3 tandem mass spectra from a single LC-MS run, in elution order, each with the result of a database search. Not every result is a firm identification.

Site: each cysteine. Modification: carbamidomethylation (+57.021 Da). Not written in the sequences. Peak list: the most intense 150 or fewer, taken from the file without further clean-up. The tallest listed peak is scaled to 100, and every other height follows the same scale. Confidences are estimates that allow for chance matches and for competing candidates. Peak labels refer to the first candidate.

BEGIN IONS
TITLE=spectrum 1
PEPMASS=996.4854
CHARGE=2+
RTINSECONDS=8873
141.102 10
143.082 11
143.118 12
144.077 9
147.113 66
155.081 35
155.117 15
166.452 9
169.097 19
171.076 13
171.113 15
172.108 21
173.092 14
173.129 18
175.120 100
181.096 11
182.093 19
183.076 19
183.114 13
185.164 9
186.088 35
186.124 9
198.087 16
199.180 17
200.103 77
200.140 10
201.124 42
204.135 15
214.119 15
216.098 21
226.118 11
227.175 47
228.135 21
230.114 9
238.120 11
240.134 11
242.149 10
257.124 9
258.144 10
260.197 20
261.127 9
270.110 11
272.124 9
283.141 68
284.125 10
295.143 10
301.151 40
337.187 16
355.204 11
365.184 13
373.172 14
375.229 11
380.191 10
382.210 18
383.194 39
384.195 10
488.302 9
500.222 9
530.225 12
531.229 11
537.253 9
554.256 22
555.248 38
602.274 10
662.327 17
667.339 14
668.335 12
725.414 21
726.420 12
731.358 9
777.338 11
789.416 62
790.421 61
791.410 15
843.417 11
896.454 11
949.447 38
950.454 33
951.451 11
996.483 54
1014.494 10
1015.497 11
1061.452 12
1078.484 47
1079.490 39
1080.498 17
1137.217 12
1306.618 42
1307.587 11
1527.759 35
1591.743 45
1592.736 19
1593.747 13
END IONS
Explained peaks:
  147.113 y1+
  260.197 y2+
  375.229 y3+
  488.302 y4+
  789.416 y7+
  949.447 y8+
  1078.484 y9+
  1306.618 y11+
  1591.743 y14+
  200.103 b2+
  301.151 b3+
  725.414 y7-CH4SO+
  1014.494 y9-CH4SO+
  1061.452 y9-NH3+
  182.093 b2-H2O+
  183.076 b2-NH3+
  283.141 b3-H2O+
  284.125 b3-NH3+
  382.210 b4-H2O+
  383.194 b4-NH3+
  554.256 b6-H2O+
  555.248 b6-NH3+
  667.339 b7-H2O+
  172.108 a2+
  155.081 PG internal
  173.092 AT internal
  173.129 TV-CO internal
  183.114 TV-H2O internal
  201.124 TV internal
  240.134 TVG-H2O internal
  258.144 TVG internal
  261.127 M[Oxidation]L internal
  272.124 VGD internal
  373.172 TVGD internal
  530.225 PGM[Oxidation]LD internal
  384.195 b4-NH3+ 13C
  531.229 PGM[Oxidation]LD internal 13C
  726.420 y7-CH4SO+ 13C
  790.421 y7+ 13C
  950.454 y8+ 13C
  951.451 y8+ 13C2
  1015.497 y9-CH4SO+ 13C
  1079.490 y9+ 13C
  1080.498 y9+ 13C2
  1592.736 y14+ 13C
  1593.747 y14+ 13C2
Top candidate: QATVGDIN[Deamidated]IECPGM[Oxidation]LDLK picked at isotope +1 (prob. 0.85)
Bond coverage: 11 of 17
Measured neutral mass: 1990.956 Da (M+1 peak)

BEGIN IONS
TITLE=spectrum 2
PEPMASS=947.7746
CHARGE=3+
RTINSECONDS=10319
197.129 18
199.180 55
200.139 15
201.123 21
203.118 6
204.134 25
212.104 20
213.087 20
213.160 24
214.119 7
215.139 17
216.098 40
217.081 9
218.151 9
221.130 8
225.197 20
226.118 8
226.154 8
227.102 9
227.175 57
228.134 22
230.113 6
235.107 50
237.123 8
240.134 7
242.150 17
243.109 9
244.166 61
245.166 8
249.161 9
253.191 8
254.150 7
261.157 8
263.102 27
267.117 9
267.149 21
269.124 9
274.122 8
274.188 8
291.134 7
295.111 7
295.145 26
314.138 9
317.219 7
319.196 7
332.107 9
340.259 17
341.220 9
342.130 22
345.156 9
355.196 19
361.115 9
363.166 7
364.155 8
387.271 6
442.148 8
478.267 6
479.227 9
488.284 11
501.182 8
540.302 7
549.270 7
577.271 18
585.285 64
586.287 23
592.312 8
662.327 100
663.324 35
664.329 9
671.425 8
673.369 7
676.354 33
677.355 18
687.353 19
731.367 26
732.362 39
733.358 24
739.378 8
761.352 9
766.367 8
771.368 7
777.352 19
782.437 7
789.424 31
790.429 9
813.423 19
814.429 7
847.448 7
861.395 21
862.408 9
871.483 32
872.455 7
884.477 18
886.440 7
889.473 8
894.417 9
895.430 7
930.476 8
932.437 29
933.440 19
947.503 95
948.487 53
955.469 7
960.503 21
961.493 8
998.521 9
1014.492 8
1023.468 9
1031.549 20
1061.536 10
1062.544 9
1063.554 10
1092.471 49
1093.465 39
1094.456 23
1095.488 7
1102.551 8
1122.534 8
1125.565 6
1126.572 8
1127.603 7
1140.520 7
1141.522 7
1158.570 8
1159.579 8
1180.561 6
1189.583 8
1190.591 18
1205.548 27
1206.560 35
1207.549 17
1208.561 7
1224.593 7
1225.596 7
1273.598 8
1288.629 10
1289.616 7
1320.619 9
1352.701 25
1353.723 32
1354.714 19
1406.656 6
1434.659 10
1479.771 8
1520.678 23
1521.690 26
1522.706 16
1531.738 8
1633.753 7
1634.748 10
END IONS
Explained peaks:
  244.166 y2+
  585.285 y5+
  732.362 y6+
  861.395 y7+
  932.437 y8+
  1092.471 y9+
  1205.548 y10+
  577.271 b4+
  676.354 b5+
  789.424 b6+
  1061.536 b9+
  1190.591 b10+
  1406.656 b12+
  1521.690 b13+
  761.352 b13++
  1634.748 b14+
  226.154 y2-H2O+
  355.196 y3-H2O+
  1273.598 y22-NH3++
  249.161 a2+
  332.107 SED internal
  342.130 PDE internal
  361.115 CAE internal
  245.166 y2+ 13C
  586.287 y5+ 13C
  677.355 b5+ 13C
  790.429 b6+ 13C
  933.440 y8+ 13C
  1062.544 b9+ 13C
  1063.554 b9+ 13C2
  1206.560 y10+ 13C
  1522.706 b13+ 13C
Top candidate: LYYHVLGTNQ[Deamidated]SEDILCAEFPDEPK picked at isotope +2 (prob. 0.75); or LYYHVLGTN[Deamidated]QSEDILCAEFPDEPK picked at isotope +2 (prob. 0.15)
Protein: Prolyl endopeptidase (PREP, H0ZPP8)
Measured neutral mass: 2840.302 Da (M+2 peak)

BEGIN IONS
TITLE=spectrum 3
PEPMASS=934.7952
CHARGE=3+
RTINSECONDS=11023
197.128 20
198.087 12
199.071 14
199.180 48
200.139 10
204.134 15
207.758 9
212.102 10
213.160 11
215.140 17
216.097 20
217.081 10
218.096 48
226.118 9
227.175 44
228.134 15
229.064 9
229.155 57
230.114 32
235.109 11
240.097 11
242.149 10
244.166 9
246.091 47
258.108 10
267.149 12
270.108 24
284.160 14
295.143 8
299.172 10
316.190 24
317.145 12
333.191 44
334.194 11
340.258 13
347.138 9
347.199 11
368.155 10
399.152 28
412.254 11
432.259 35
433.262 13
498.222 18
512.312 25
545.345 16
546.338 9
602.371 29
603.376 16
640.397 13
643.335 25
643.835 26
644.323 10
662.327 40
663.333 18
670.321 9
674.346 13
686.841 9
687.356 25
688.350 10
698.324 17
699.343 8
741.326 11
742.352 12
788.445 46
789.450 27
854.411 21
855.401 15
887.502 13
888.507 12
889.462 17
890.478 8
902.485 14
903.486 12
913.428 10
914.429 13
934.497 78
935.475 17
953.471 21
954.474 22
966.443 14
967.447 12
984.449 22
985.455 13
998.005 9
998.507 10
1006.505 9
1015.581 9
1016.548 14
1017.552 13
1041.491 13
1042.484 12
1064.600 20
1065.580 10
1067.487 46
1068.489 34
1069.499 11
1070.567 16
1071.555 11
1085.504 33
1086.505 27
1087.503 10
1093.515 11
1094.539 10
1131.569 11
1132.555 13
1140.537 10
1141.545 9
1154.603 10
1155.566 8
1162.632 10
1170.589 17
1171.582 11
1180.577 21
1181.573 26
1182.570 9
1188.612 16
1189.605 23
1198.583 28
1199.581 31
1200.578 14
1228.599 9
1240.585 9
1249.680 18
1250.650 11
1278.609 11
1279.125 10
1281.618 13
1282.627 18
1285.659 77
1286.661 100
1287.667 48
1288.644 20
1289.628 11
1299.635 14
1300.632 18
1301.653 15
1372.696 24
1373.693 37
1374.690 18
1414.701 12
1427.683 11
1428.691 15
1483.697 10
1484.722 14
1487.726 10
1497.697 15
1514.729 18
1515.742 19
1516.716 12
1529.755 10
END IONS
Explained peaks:
  333.191 y2+
  432.259 y3+
  545.345 y4+
  602.371 y5+
  788.445 y6+
  887.502 y7+
  1016.548 y8+
  1131.569 y9+
  1188.612 y10+
  1285.659 y11+
  643.335 y11++
  1372.696 y12+
  686.841 y12++
  698.324 b6+
  913.428 b9+
  984.449 b10+
  1085.504 b11+
  1198.583 b12+
  1299.635 b13+
  1427.683 b14+
  1514.729 b15+
  1170.589 y10-H2O+
  1483.697 y13-NH3+
  742.352 y13-NH3++
  258.108 b3-H2O+
  966.443 b10-H2O+
  1067.487 b11-H2O+
  1180.577 b12-H2O+
  1281.618 b13-H2O+
  1497.697 b15-NH3+
  198.087 GGT-H2O internal
  212.102 GTA-H2O internal
  216.097 GGT internal
  230.114 GTA internal
  270.108 PGD internal
  317.145 TQS internal
  399.152 PGDE internal
  498.222 PGDEV internal
  334.194 y2+ 13C
  433.262 y3+ 13C
  603.376 y5+ 13C
  643.835 y11++ 13C
  789.450 y6+ 13C
  888.507 y7+ 13C
  914.429 b9+ 13C
  967.447 b10-H2O+ 13C
  985.455 b10+ 13C
  1017.552 y8+ 13C
  1068.489 b11-H2O+ 13C
  1069.499 b11-H2O+ 13C2
  1086.505 b11+ 13C
  1087.503 b11+ 13C2
  1171.582 y10-H2O+ 13C
  1181.573 b12-H2O+ 13C
  1182.570 b12-H2O+ 13C2
  1189.605 y10+ 13C
  1199.581 b12+ 13C
  1200.578 b12+ 13C2
  1282.627 b13-H2O+ 13C
  1286.661 y11+ 13C
  1287.667 y11+ 13C2
  1300.632 b13+ 13C
  1373.693 y12+ 13C
  1374.690 y12+ 13C2
  1428.691 b14+ 13C
  1515.742 b15+ 13C
Top candidate: TSSVWHGGTATITQSPGDEVWGIVWK picked at isotope +3 (prob. 0.95)
Bond coverage: 17 of 25
Measured neutral mass: 2801.364 Da (M+3 peak)

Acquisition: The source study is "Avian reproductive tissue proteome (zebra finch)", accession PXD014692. Sample species: Taeniopygia guttata. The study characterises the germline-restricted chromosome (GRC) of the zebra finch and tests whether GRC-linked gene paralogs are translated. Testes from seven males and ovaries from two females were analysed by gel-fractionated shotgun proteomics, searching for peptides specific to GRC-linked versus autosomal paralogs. Conditions of this sample: run type: fraction series; extract: RIPA buffer protein extract, SDS-PAGE in-gel tryptic digest. For digestion, trypsin was used. Fragment spectra were generated by HCD and measured on Q Exactive.